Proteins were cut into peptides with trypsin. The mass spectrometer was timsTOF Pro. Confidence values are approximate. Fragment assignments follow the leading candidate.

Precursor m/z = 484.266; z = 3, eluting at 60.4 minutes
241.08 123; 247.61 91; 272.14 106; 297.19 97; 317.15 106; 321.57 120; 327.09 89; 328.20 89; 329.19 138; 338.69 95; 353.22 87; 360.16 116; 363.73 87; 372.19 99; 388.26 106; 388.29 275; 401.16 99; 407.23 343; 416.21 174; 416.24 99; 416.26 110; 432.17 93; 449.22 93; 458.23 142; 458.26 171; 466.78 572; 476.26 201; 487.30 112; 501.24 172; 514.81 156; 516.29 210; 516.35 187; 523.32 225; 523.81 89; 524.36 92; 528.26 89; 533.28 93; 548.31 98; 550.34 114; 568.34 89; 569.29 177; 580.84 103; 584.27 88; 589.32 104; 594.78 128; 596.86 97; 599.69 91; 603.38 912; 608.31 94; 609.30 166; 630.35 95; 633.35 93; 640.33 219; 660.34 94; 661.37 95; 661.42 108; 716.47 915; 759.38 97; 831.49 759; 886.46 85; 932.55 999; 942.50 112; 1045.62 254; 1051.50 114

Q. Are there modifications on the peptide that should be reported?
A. Nope.

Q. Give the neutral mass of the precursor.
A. Neutral mass: 1449.776 Da; formula: (m/z − 1.00728) × 3.

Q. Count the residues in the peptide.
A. Number of residues: 12.

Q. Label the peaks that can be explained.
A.
- 388.29: y3+ +LKK
- 516.35: y4+ +Q
- 603.38: y5+ +S
- 716.47: y6+ +L
- 831.49: y7+ +D
- 932.55: y8+ +T
- 466.78: y8++
- 1045.62: y9+ +L
- 523.32: y9++
- 596.86: y10++ +F
- 661.37: y11++ +E
- 458.26: y8-NH3++
- 241.08: b2-H2O+
- 501.24: b4-H2O+

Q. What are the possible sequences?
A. EEFLTDLSQLKK (confidence 99%)